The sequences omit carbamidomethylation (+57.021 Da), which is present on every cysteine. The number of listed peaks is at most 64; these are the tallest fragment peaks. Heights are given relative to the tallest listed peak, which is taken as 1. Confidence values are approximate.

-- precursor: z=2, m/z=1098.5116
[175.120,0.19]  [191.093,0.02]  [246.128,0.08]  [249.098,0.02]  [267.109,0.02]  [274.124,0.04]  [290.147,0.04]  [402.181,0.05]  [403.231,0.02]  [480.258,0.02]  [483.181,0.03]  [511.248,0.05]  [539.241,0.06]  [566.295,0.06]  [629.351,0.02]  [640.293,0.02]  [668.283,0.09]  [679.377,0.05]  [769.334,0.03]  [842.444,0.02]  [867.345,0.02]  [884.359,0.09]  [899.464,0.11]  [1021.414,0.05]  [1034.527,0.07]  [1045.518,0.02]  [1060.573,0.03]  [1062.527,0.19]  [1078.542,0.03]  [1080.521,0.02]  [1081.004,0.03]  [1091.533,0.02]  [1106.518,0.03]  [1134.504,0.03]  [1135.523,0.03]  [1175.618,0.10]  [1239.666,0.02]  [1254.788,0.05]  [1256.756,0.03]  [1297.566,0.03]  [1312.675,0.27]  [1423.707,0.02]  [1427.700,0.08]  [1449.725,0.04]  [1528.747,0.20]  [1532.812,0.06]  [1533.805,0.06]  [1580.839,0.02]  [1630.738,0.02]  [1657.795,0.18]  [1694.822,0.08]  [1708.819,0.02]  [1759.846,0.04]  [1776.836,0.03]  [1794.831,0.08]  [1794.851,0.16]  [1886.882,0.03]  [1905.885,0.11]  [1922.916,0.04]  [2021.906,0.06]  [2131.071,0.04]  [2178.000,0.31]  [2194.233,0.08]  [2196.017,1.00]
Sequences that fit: {"CLQHETDHLYGYLYIDR": "confident, 99%"}
PTMs: only the fixed ones | Elemental formula: C98H142N26O30S | Precursor error: -0.9 ppm | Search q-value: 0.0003 | Source protein: Peptide deformylase (def1, A0ABY3YYM1) | Species: Streptomyces rimosus | Stretches of unproven order: C1-L2
Ions assigned: 175.120 y1 | 246.128 a2 | 249.098 int HE-H2O | 267.109 int HE | 274.124 b2 | 290.147 y2 | 402.181 b3 | 403.231 y3 | 483.181 int HETD | 511.248 a4 | 539.241 b4 | 566.295 y4 | 640.293 a5 | 668.283 b5 | 679.377 y5 | 769.334 b6 | 842.444 y6 | 884.359 b7 | 899.464 y7 | 1021.414 b8 | 1062.527 y8 | 1134.504 b9 | 1175.618 y9 | 1297.566 b10 | 1312.675 y10 | 1427.700 y11 | 1528.747 y12 | 1630.738 b13 | 1657.795 y13 | 1776.836 y14-H2O | 1794.851 y14 | 1905.885 y15-NH3 | 1922.916 y15 | 2021.906 b16 | 2196.017 parent

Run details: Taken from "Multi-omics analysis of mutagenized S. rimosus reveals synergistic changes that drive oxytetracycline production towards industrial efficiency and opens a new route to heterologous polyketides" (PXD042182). Species: Streptomyces rimosus subsp. rimosus. Recorded for this sample: material: cells. The digesting enzyme was trypsin. Mass spectrometer used: Q Exactive HF. The software merged each recognised isotope cluster into one peak at charge 1.